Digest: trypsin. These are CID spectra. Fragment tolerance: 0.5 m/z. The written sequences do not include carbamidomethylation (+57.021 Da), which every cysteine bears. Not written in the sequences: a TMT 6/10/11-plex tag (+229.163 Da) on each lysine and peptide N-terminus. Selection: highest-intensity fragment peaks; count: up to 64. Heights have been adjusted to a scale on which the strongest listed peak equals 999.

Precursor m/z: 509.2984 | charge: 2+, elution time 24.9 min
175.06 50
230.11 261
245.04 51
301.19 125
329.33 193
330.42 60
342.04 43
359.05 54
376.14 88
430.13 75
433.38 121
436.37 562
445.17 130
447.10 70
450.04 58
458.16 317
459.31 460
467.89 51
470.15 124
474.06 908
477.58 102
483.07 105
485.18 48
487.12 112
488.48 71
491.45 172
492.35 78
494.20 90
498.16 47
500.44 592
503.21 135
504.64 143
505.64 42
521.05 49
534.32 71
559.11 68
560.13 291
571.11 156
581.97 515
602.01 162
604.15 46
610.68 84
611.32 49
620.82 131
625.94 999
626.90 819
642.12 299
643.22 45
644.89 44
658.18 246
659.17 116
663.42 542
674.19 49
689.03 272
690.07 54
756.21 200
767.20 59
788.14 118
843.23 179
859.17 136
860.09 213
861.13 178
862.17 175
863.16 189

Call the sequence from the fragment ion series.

Charge 2+ and m/z 509.2984 put the neutral mass of the precursor at 1016.582 Da.

y-ion series, C-terminus onward, starting at 19.018 (water plus a proton):
y1 175.06: +156.04 = R
y3 376.14: +201.08 = a gap that may be N + S (this step gives no order)
y4 447.10: +70.96 = A
y5 560.13: +113.03 = L/I
y6 689.03: +128.90 = E
Subtract the last y ion from the whole peptide (MH+): 328.56 = V with the terminal +229.16

In the b series, reading runs from the N-terminus and begins at a proton (1.007):
b2 458.16: +457.15 = a gap that may be D + L/I, or E + V, or M + P, or N + N, after taking off the terminal +229.16 (this step gives no order)
b3 571.11: +112.95 = L/I
b4 642.12: +71.01 = A
b5 756.21: +114.09 = N
b6 843.23: +87.02 = S
Beyond the last b ion, up to the whole peptide (MH+, less water): 156.35 = R

The match is the peptide VEIANSR. Its calculated mass is 1016.582 Da. The ladders do not distinguish L from I.

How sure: very high
Matched peaks:
175.06  y1
245.04  y2-NH3
301.19  a1
359.05  y3-NH3
376.14  y3
447.10  y4
458.16  b2
500.44  p-H2O++
560.13  y5
571.11  b3
642.12  b4
643.22  b4 iso1
689.03  y6
690.07  y6 iso1
756.21  b5
843.23  b6